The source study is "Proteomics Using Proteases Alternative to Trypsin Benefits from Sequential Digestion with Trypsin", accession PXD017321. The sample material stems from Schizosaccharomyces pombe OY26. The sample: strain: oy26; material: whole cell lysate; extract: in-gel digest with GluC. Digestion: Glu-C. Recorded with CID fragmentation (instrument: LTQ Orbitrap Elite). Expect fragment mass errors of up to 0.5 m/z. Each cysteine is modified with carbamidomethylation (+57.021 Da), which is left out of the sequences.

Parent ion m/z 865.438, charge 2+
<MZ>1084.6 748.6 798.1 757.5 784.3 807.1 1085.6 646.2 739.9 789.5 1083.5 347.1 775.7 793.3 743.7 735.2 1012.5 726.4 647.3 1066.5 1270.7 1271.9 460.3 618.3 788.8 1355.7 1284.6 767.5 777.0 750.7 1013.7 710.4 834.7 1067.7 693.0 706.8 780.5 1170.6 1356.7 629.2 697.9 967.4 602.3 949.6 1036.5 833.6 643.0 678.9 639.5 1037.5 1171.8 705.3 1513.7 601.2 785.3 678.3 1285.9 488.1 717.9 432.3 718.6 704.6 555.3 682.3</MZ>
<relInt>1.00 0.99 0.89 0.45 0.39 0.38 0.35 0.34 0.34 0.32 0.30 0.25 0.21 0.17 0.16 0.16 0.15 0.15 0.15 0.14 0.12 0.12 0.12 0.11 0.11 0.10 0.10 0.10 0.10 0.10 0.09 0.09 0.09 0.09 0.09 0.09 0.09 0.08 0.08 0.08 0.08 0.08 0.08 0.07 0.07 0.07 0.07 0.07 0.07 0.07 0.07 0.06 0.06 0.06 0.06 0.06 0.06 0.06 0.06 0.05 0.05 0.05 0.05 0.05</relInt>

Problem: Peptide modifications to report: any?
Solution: No, none.

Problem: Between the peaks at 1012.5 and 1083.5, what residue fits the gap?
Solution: Gap: 71.0 | Match: alanine (A) | Residue mass: 71.0

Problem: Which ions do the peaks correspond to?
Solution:
- 647.3: y(7)
- 1084.6: y(11)
- 1270.7: y(12) +W
- 347.1: b(3) +CAD
- 460.3: b(4) +L
- 646.2: b(5) +W
- 1012.5: b(8) +PRI
- 1083.5: b(9) +A
- 1170.6: b(10) +S
- 1284.6: b(11) +N
- 1355.7: b(12) +A
- 678.3: b(12)++
- 706.8: b(13)++ +G
- 1513.7: b(14) +T
- 757.5: b(14)++
- 807.1: b(15)++ +V
- 432.3: a(4)
- 618.3: a(5)
- 1066.5: b(9)-NH3 or y(11)-H2O
- 1085.6: y(11) 13C
- 1356.7: b(12) 13C

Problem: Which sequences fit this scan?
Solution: {"CADLWPRIASNAGTVV": "99%"}

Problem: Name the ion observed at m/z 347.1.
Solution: Assignment for m/z 347.1: b(3), i.e. the first 3 residues (CAD), charge 1+.

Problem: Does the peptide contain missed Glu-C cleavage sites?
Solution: It has none.

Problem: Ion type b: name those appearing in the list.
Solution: b3, b4, b5, b8, b9, b10, b11, b12, b13, b14 and b15.

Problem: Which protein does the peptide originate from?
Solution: Large ribosomal subunit protein uL14A (rpl2301, P0CT60), residues 124 to 139.